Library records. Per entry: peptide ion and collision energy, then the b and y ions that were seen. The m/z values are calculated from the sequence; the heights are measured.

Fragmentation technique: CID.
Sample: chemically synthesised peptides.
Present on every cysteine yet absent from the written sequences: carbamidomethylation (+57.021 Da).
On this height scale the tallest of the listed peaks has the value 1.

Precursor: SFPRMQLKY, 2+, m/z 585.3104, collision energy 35
[
182.08 [0.03] y1
235.11 [0.12] b2
276.16 [0.01] y4++
310.15 [0.13] b5++
310.18 [0.13] y2
332.16 [0.01] b3
374.18 [0.01] b6++
423.26 [0.06] y3
430.73 [0.02] b7++
468.26 [0.79] y7++
488.26 [0.05] b4
494.77 [0.10] b8++
541.79 [0.04] y8++
551.32 [0.01] y4
619.30 [0.04] b5
682.36 [0.02] y5
747.36 [0.26] b6
838.46 [0.02] y6
860.44 [1.00] b7
935.51 [0.37] y7
988.54 [0.10] b8
]

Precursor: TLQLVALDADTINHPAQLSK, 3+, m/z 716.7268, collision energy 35
[
215.14 [0.01] b2
234.14 [0.01] y2
238.15 [0.01] y4++
343.20 [0.06] b3
347.23 [0.01] y3
390.72 [0.01] y7++
456.28 [0.08] b4
475.29 [0.01] y4
504.29 [0.01] y9++
546.32 [0.01] y5
554.81 [0.01] y10++
555.35 [0.12] b5
612.32 [0.02] y11++
626.39 [0.08] b6
643.38 [0.02] y6
647.84 [0.08] y12++
705.35 [0.34] y13++
739.47 [0.04] b7
753.40 [0.01] b14++
761.90 [0.46] y14++
780.44 [0.01] y7
797.42 [1.00] y15++
846.95 [0.59] y16++
854.50 [0.01] b8
894.48 [0.02] y8
925.54 [0.01] b9
1001.53 [0.01] b19++
1007.56 [0.01] y9
1040.56 [0.01] b10
1108.61 [0.01] y10
1141.61 [0.01] b11
1223.64 [0.01] y11
1254.69 [0.01] b12
1294.68 [0.01] y12
1368.74 [0.01] b13
1409.70 [0.01] y13
1673.89 [0.01] b16
]

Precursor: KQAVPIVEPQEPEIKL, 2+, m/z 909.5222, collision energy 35
[
257.16 [0.01] b2
260.20 [0.01] y2
328.20 [0.01] b3
373.28 [0.02] y3
427.27 [0.20] b4
433.26 [0.01] b8++
477.27 [0.01] y8++
481.79 [0.01] b9++
502.32 [0.01] y4
524.32 [0.01] b5
591.32 [0.01] y10++
599.38 [0.14] y5
610.34 [0.01] b11++
637.40 [0.05] b6
647.87 [0.01] y11++
696.39 [0.03] y12++
723.39 [0.01] b13++
728.42 [0.01] y6
736.47 [0.11] b7
745.93 [0.01] y13++
779.93 [0.03] b14++
781.45 [0.01] y14++
843.97 [0.03] b15++
845.47 [0.03] y15++
856.48 [0.01] y7
865.51 [0.23] b8
953.53 [0.31] y8
962.57 [0.01] b9
1082.57 [0.12] y9
1090.63 [0.02] b10
1181.64 [0.08] y10
1219.67 [0.21] b11
1294.73 [0.02] y11
1316.72 [0.01] b12
1391.78 [1.00] y12
1445.76 [0.06] b13
1490.85 [0.04] y13
1558.85 [0.07] b14
1561.88 [0.07] y14
1689.94 [0.01] y15
]

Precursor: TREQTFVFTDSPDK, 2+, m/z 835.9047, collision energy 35
[
258.16 [0.02] b2
262.14 [0.05] y2
359.19 [0.17] y3
387.20 [0.02] b3
405.19 [0.02] y7++
446.22 [0.47] y4
505.26 [0.01] b8++
515.26 [0.04] b4
528.26 [0.02] y9++
561.25 [0.11] y5
613.30 [0.03] b10++
616.30 [0.05] b5
662.30 [0.17] y6
705.34 [0.06] b12++
707.33 [0.08] y12++
763.37 [0.19] b6
785.38 [0.04] y13++
809.37 [0.36] y7
862.44 [0.32] b7
908.44 [0.10] y8
1009.51 [0.23] b8
1055.50 [0.05] y9
1110.56 [0.10] b9
1156.55 [0.04] y10
1225.58 [1.00] b10
1284.61 [0.06] y11
1312.62 [0.24] b11
1409.67 [0.01] b12
1413.65 [0.04] y12
1524.70 [0.16] b13
]

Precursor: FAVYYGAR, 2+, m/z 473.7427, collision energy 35
[
175.12 [0.01] y1
219.11 [0.59] b2
246.16 [0.02] y2
303.18 [0.18] y3
315.16 [0.01] y5++
318.18 [0.29] b3
364.69 [0.14] y6++
400.21 [0.01] y7++
466.24 [0.34] y4
481.24 [0.03] b4
629.30 [0.86] y5
644.31 [0.10] b5
701.33 [0.01] b6
728.37 [1.00] y6
772.37 [0.01] b7
799.41 [0.06] y7
]

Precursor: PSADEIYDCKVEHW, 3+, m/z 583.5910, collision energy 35
[
171.58 [0.01] y2++
185.09 [0.03] b2
205.10 [0.07] y1
236.10 [0.01] y3++
256.13 [0.02] b3
285.64 [0.01] y4++
342.16 [0.09] y2
349.68 [0.02] y5++
371.16 [0.12] b4
429.70 [0.62] y6++
471.20 [0.05] y3
487.21 [0.06] y7++
500.20 [0.10] b5
568.75 [0.18] y8++
570.27 [0.14] y4
590.25 [0.01] b10++
613.28 [0.15] b6
625.29 [0.17] y9++
639.79 [0.02] b11++
689.81 [0.12] y10++
698.36 [0.06] y5
704.31 [0.08] b12++
747.32 [0.19] y11++
772.84 [0.63] b13++
776.35 [0.05] b7
782.84 [0.86] y12++
826.36 [1.00] y13++
858.39 [0.08] y6
891.37 [0.26] b8
973.42 [0.10] y7
1051.40 [0.02] b9
1136.48 [0.07] y8
1179.50 [0.01] b10
1249.57 [0.01] y9
1278.57 [0.01] b11
1378.61 [0.01] y10
1407.61 [0.01] b12
1493.64 [0.01] y11
]

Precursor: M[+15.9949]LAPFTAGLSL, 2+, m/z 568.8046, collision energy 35
[
219.13 [0.32] y2
261.13 [0.22] b2
332.16 [0.55] b3
332.22 [0.55] y3
389.24 [0.13] y4
429.22 [0.02] b4
561.32 [0.26] y6
576.29 [0.12] b5
677.33 [0.22] b6
708.39 [0.02] y7
748.37 [0.14] b7
805.39 [1.00] b8
805.45 [1.00] y8
876.48 [0.03] y9
918.48 [0.74] b9
989.57 [0.01] y10
1005.51 [0.13] b10
]

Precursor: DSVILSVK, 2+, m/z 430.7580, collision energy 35
[
147.11 [0.02] y1
203.07 [0.20] b2
246.18 [0.03] y2
280.19 [0.01] y5++
302.13 [0.18] b3
329.73 [0.06] y6++
333.21 [0.22] y3
373.24 [0.01] y7++
415.22 [0.16] b4
446.30 [0.33] y4
528.30 [0.09] b5
559.38 [1.00] y5
615.33 [0.02] b6
658.45 [0.54] y6
714.40 [0.01] b7
745.48 [0.01] y7
]

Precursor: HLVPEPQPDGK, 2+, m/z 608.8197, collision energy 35
[
204.13 [0.02] y2
251.15 [0.31] b2
319.16 [0.01] y3
321.17 [0.01] y6++
337.19 [0.01] b6++
350.22 [0.28] b3
385.69 [0.01] y7++
401.22 [0.01] b7++
416.21 [0.07] y4
434.21 [0.03] y8++
447.27 [0.01] b4
449.74 [0.01] b8++
483.75 [0.01] y9++
507.26 [0.01] b9++
535.77 [0.01] b10++
540.29 [0.01] y10++
576.31 [0.08] b5
641.33 [0.14] y6
673.37 [0.01] b6
770.37 [0.01] y7
801.43 [0.09] b7
867.42 [1.00] y8
898.48 [0.01] b8
966.49 [0.47] y9
1013.51 [0.07] b9
1070.53 [0.01] b10
1079.57 [0.06] y10
]

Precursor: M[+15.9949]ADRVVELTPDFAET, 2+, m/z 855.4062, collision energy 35
[
249.11 [0.01] y2
320.15 [0.01] y3
334.11 [0.01] b3
409.20 [0.01] b7++
465.74 [0.01] b8++
467.21 [0.01] y4
490.21 [0.01] b4
516.26 [0.01] b9++
582.24 [0.01] y5
589.28 [0.02] b5
622.30 [0.01] b11++
679.29 [0.69] y6
688.34 [0.18] b6
695.84 [0.04] b12++
731.36 [0.10] b13++
746.37 [0.01] y13++
780.34 [0.61] y7
781.89 [0.03] y14++
795.88 [0.18] b14++
817.39 [0.12] b7
893.43 [0.07] y8
930.47 [0.81] b8
1022.47 [0.11] y9
1031.52 [1.00] b9
1121.54 [0.02] y10
1128.57 [0.01] b10
1220.60 [0.01] y11
1243.60 [0.03] b11
1376.71 [0.01] y12
1390.67 [0.07] b12
1461.70 [0.05] b13
1491.73 [0.01] y13
1590.75 [0.01] b14
]

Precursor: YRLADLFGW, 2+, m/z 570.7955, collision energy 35
[
205.10 [0.34] y1
252.65 [0.01] b4++
262.12 [0.63] y2
310.16 [0.01] b5++
320.17 [0.09] b2
409.19 [0.26] y3
433.26 [0.06] b3
440.24 [0.04] b7++
468.75 [0.10] b8++
489.26 [0.02] y8++
504.29 [0.21] b4
522.27 [0.07] y4
619.32 [0.11] b5
637.30 [0.09] y5
708.34 [0.01] y6
732.40 [0.46] b6
821.42 [0.11] y7
879.47 [1.00] b7
936.49 [0.65] b8
]

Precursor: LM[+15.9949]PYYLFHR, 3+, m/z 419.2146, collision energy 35
[
156.59 [0.01] y2++
175.12 [0.03] y1
230.13 [0.02] y3++
261.13 [0.13] b2
286.67 [0.02] y4++
312.18 [0.04] y2
358.18 [0.05] b3
368.20 [0.01] y5++
449.73 [0.01] y6++
459.25 [0.10] y3
498.26 [1.00] y7++
521.24 [0.02] b4
541.26 [0.01] b8++
571.78 [0.10] y8++
572.33 [0.10] y4
684.31 [0.05] b5
735.39 [0.05] y5
797.39 [0.01] b6
898.46 [0.01] y6
944.46 [0.01] b7
]

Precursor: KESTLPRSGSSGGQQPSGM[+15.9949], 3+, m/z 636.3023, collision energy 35
[
223.07 [0.01] y2
280.16 [0.01] b5++
310.11 [0.01] y3
328.68 [0.02] b6++
345.18 [0.01] b3
407.16 [0.34] y4
446.22 [0.01] b4
450.25 [0.01] b8++
478.76 [0.01] b9++
522.28 [0.02] b10++
535.22 [0.05] y5
559.31 [0.03] b5
565.79 [0.02] b11++
594.30 [0.05] b12++
622.82 [0.05] b13++
626.27 [0.03] y13++
656.36 [0.01] b6
663.28 [0.01] y6
674.80 [0.03] y14++
686.84 [0.12] b14++
720.30 [0.01] y7
750.87 [1.00] b15++
799.40 [0.04] b16++
812.46 [0.02] b7
825.38 [0.02] y17++
842.92 [0.20] b17++
864.35 [0.02] y9
871.43 [0.30] b18++
889.90 [0.02] y18++
899.49 [0.01] b8
951.38 [0.01] y10
956.52 [0.01] b9
1008.41 [0.01] y11
1095.44 [0.01] y12
1244.62 [0.01] b13
]